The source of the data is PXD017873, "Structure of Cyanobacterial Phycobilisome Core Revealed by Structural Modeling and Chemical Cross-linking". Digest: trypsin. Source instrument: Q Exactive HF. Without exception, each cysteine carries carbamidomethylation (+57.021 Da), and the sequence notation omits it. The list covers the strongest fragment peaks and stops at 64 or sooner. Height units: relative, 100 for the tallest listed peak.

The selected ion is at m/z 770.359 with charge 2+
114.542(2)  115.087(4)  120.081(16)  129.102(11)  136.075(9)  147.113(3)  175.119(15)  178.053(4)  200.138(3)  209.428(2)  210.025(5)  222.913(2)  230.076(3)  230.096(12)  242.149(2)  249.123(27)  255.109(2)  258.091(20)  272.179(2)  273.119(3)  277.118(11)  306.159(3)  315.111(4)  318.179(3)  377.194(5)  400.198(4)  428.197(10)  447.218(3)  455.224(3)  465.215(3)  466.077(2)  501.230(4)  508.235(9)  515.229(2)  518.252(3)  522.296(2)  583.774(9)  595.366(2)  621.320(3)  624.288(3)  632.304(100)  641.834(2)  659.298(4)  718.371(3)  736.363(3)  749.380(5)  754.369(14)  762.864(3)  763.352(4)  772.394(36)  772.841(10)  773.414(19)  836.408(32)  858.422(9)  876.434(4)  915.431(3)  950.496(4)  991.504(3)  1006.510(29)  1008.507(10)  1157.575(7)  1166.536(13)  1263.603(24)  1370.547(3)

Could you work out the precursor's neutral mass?
(m/z − 1.00728) × 2 = 1538.703 Da.

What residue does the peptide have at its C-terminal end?
The residue is arginine (R).

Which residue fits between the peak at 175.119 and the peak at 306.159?
The step is 131.040; methionine (M) has residue mass 131.040 and matches it.

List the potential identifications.
1. FEPCGLSQLMAMR | confident

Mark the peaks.
- Imm-F, 120.081
- y1, 175.119
- int. PC-CO, 230.096
- int. QL, 242.149
- a2, 249.123
- int. PC, 258.091
- b2, 277.118
- y2, 306.159
- int. PCG, 315.111
- y3, 377.194
- int. PCGL, 428.197
- y4, 508.235
- int. PCGLS, 515.229
- y10++, 583.774
- y5, 621.320
- y11++, 632.304
- y6, 749.380
- y7, 836.408
- y9, 1006.510
- y10, 1166.536
- y11, 1263.603